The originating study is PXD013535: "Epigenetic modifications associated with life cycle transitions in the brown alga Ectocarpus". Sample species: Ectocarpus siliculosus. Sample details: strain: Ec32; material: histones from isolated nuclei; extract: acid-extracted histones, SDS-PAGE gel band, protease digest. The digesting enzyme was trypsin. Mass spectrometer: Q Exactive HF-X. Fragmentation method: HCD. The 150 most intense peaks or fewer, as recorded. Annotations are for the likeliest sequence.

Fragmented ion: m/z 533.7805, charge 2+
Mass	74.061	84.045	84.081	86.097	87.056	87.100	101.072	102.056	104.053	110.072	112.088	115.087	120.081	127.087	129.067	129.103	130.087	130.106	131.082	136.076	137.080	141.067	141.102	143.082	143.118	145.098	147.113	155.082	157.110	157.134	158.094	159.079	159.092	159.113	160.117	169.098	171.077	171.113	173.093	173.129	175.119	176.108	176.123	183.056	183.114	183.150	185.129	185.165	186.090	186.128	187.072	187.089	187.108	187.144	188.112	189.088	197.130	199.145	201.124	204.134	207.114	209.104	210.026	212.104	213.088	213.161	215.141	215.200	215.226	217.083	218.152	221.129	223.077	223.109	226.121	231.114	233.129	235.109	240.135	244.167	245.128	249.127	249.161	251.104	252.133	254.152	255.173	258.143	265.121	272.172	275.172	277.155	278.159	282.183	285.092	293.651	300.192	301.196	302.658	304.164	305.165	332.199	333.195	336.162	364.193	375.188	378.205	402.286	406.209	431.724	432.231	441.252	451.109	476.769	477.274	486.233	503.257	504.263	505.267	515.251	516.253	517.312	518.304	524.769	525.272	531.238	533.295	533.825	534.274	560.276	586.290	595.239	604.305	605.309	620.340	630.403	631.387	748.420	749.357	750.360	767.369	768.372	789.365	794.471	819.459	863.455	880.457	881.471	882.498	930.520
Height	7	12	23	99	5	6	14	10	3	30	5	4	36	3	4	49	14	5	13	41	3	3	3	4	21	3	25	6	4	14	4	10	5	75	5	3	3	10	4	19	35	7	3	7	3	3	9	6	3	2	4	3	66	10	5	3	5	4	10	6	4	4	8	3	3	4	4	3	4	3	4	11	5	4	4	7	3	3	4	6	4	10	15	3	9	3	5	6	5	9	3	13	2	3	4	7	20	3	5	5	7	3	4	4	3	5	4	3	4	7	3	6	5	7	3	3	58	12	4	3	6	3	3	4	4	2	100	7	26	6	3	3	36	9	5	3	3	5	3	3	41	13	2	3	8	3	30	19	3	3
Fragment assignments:
  175.119 y1
  406.209 y4
  503.257 y5
  252.133 y5^2+
  604.305 y6
  302.658 y6^2+
  767.369 y7
  880.457 y8
  187.108 b2
  300.192 b3
  157.110 y1-H2O
  158.094 y1-NH3
  245.128 y2-NH3
  486.233 y5-NH3
  586.290 y6-H2O
  293.651 y6-H2O^2+
  749.357 y7-H2O
  431.724 y8-H2O^2+
  169.098 b2-H2O
  282.183 b3-H2O
  159.113 a2
  525.272 p-NH3^2+
  127.087 int(PG-CO)
  155.082 int(PG)
  185.165 int(VL-CO)
  213.161 int(VL)
  249.161 int(LY-CO)
  265.121 int(YT)
  277.155 int(LY)
  378.205 int(LYT)
  477.274 int(VLYT)
  74.061 imm. T
  86.097 imm. L/I
  112.088 imm. R-NH3
  136.076 imm. Y
  87.100 imm. L/I isotope
  137.080 imm. Y isotope
  160.117 a2 isotope
  176.123 y1 isotope
  188.112 b2 isotope
  278.159 int(LY) isotope
  301.196 b3 isotope
  504.263 y5 isotope
  505.267 y5 2nd isotope
  605.309 y6 isotope
  750.360 y7-H2O isotope
  768.372 y7 isotope
Putative peptide: SVLYTPGSSR, probability 99%
PTMs: none | Formula: C46H75N13O16 | Calculated mass: 1065.5455 Da | Matched intensity: 46% | Cleavages seen: 6 of 9 | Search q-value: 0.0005 | From protein: HpcH/HpaI aldolase/citrate lyase domain-containing protein (Esi_0395_0015, D7G072) | Location: 3-12